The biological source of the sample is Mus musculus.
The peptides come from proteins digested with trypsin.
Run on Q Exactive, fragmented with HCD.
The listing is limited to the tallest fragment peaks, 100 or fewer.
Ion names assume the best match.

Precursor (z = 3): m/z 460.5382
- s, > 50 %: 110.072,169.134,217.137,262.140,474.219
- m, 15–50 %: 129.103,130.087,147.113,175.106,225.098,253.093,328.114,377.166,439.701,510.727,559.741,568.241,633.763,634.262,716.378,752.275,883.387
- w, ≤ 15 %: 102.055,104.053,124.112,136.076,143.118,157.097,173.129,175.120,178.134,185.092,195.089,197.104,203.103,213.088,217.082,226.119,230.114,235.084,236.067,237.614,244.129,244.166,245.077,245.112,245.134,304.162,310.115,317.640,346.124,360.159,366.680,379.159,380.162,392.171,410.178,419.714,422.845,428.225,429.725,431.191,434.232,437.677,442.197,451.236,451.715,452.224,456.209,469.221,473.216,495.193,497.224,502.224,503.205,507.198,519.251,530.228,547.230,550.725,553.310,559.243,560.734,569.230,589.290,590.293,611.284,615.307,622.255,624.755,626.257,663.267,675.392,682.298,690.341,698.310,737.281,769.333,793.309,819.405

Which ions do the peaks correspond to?
147.113	y1 +K
262.140	y2 +D
377.166	y3 +D
474.219	y4 +P
237.614	y4^2
611.284	y5 +H
698.310	y6 +S
883.387	y8 +GQ
442.197	y8^2
510.727	y9^2 +H
568.241	y10^2 +D
633.763	y11^2 +M
422.845	y11^3
245.134	b2 +LM
360.159	b3 +D
682.298	b6 +HGQ
769.333	b7 +S
502.224	b9^2 +HP
559.741	b10^2 +D
129.103	y1-18
130.087	y1-17
244.129	y2-18
245.112	y2-17
456.209	y4-18
559.243	y10-18^2
624.755	y11-18^2
217.137	a2
185.092	int(PD-28)
195.089	int(HG)
197.104	int(SH-28)
213.088	int(PD)
225.098	int(SH)
253.093	int(DH)
310.115	int(DHG)
328.114	int(PDD)
410.178	int(HGQS)
104.053	imm. M
110.072	imm. H
634.262	y11^2 isotope

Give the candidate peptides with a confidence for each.
LMDHGQSHPDDK (confidence 0.99)